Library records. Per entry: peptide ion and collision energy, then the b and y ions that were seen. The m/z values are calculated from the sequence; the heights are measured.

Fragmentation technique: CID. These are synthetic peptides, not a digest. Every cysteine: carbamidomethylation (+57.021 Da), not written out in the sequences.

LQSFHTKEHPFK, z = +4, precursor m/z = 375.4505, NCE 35
Mz 147.113 rel 8 label y1
Mz 176.769 rel 1 label y4³⁺
Mz 196.121 rel 92 label y3²⁺
Mz 219.783 rel 1 label y5³⁺
Mz 242.150 rel 88 label b2
Mz 262.482 rel 2 label y6³⁺
Mz 264.650 rel 6 label y4²⁺
Mz 281.489 rel 1 label b7³⁺
Mz 294.181 rel 11 label y2
Mz 296.164 rel 11 label y7³⁺
Mz 307.158 rel 12 label b5²⁺
Mz 329.171 rel 7 label y5²⁺
Mz 329.182 rel 7 label b3
Mz 341.851 rel 31 label y8³⁺
Mz 390.873 rel 61 label y9³⁺
Mz 391.234 rel 61 label y3
Mz 393.219 rel 6 label y6²⁺
Mz 402.540 rel 11 label b10³⁺
Mz 419.884 rel 999 label y10³⁺
Mz 421.730 rel 3 label b7²⁺
Mz 443.743 rel 49 label y7²⁺
Mz 462.570 rel 161 label y11³⁺
Mz 476.250 rel 2 label b4
Mz 486.251 rel 1 label b8²⁺
Mz 512.272 rel 60 label y8²⁺
Mz 528.293 rel 6 label y4
Mz 554.780 rel 81 label b9²⁺
Mz 585.806 rel 6 label y9²⁺
Mz 603.307 rel 9 label b10²⁺
Mz 613.309 rel 3 label b5
Mz 629.322 rel 6 label y10²⁺
Mz 657.336 rel 4 label y5
Mz 676.841 rel 1 label b11²⁺
Mz 693.352 rel 1 label y11²⁺
Mz 714.357 rel 1 label b6
Mz 785.430 rel 1 label y6
Mz 842.452 rel 1 label b7
Mz 886.478 rel 1 label y7

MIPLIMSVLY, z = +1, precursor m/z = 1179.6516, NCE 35
Mz 342.185 rel 2 label b3
Mz 455.269 rel 64 label b4
Mz 481.266 rel 4 label y4
Mz 568.353 rel 26 label b5
Mz 612.306 rel 3 label y5
Mz 699.393 rel 36 label b6
Mz 725.390 rel 4 label y6
Mz 786.425 rel 13 label b7
Mz 838.474 rel 11 label y7
Mz 885.494 rel 310 label b8
Mz 935.527 rel 62 label y8
Mz 998.578 rel 999 label b9
Mz 1048.611 rel 28 label y9

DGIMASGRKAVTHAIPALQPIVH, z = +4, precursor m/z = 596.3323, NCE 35
Mz 173.056 rel 2 label b2
Mz 233.145 rel 18 label y4²⁺
Mz 255.145 rel 23 label y2
Mz 286.140 rel 26 label b3
Mz 297.174 rel 7 label y5²⁺
Mz 306.160 rel 1 label b9³⁺
Mz 362.862 rel 1 label b11³⁺
Mz 368.229 rel 6 label y3
Mz 389.235 rel 2 label y7²⁺
Mz 394.690 rel 1 label b8²⁺
Mz 396.545 rel 4 label b12³⁺
Mz 399.236 rel 2 label y11³⁺
Mz 417.180 rel 7 label b4
Mz 442.231 rel 28 label b13³⁺
Mz 458.737 rel 2 label b9²⁺
Mz 465.282 rel 295 label y4
Mz 488.217 rel 13 label b5
Mz 489.621 rel 5 label y14³⁺
Mz 503.605 rel 5 label b15³⁺
Mz 532.319 rel 1 label y15³⁺
Mz 535.956 rel 27 label b16³⁺
Mz 575.249 rel 31 label b6
Mz 584.353 rel 5 label y16³⁺
Mz 594.314 rel 1 label b12²⁺
Mz 597.330 rel 13 label b18³⁺
Mz 598.351 rel 7 label y11²⁺
Mz 603.360 rel 73 label y17³⁺
Mz 632.271 rel 12 label b7
Mz 632.371 rel 12 label y18³⁺
Mz 640.016 rel 5 label b19³⁺
Mz 656.050 rel 36 label y19³⁺
Mz 662.843 rel 45 label b13²⁺
Mz 672.367 rel 18 label b20³⁺
Mz 698.362 rel 157 label b14²⁺
Mz 698.409 rel 157 label y13²⁺
Mz 699.730 rel 75 label y20³⁺
Mz 706.425 rel 64 label y6
Mz 733.928 rel 9 label y14²⁺
Mz 737.425 rel 8 label y21³⁺
Mz 743.084 rel 14 label b22³⁺
Mz 754.904 rel 999 label b15²⁺
Mz 777.462 rel 31 label y7
Mz 788.372 rel 5 label b8
Mz 797.975 rel 3 label y15²⁺
Mz 803.430 rel 6 label b16²⁺
Mz 838.949 rel 176 label b17²⁺
Mz 874.515 rel 323 label y8
Mz 895.491 rel 159 label b18²⁺
Mz 904.536 rel 5 label y17²⁺
Mz 916.467 rel 1 label b9
Mz 959.520 rel 76 label b19²⁺
Mz 983.571 rel 1 label y19²⁺
Mz 987.504 rel 3 label b10
Mz 987.599 rel 3 label y9
Mz 1049.091 rel 1 label y20²⁺
Mz 1058.636 rel 1 label y10
Mz 1064.588 rel 1 label b21²⁺
Mz 1086.572 rel 1 label b11
Mz 1105.633 rel 1 label y21²⁺
Mz 1114.123 rel 1 label b22²⁺
Mz 1187.620 rel 1 label b12
Mz 1508.800 rel 1 label b15